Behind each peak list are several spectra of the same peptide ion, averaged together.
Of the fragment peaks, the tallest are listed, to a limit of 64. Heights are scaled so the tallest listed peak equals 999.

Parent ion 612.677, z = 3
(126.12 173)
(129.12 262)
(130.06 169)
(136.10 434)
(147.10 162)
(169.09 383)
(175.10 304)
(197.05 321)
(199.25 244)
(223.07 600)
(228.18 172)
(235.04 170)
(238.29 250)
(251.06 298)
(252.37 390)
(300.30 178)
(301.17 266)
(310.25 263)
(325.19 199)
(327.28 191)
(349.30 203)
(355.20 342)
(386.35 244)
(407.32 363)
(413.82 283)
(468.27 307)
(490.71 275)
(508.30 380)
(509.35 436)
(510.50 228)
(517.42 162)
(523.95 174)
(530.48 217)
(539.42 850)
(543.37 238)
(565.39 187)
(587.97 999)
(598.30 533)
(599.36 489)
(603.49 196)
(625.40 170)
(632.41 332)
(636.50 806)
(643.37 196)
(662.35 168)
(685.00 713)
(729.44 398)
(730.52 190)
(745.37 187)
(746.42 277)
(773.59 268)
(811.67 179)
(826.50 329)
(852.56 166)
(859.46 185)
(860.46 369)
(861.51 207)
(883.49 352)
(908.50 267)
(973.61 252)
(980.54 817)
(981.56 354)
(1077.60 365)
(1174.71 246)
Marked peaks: y1 = 147.10, y6 = 632.41, y7 = 729.44, y8 = 826.50, y8++ = 413.82, y9 = 883.49, y10 = 980.54, y10++ = 490.71, y11 = 1077.60, y11++ = 539.42, y12 = 1174.71, y12++ = 587.97, y13++ = 636.50, y14++ = 685.00, b4 = 355.20, b5 = 468.27, b6 = 565.39, b7 = 662.35, y1-H2O = 129.12, a3 = 228.18, y7 M+1 = 730.52, y10 M+1 = 981.56
Shortlist: {"ASPVLPPPPPGPPPPGPHK": "very high, 99%"}
Modifications: none | Monoisotopic mass: 1835.0094 Da | Intensity explained: 44% | Cleavages seen: 11 of 18 | Order taken from the database: A1-V4, P14-H18

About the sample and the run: In terms of species, the sample is from Zea mays. Which fragmentation method? HCD. Expect fragment mass errors of up to 0.5 m/z.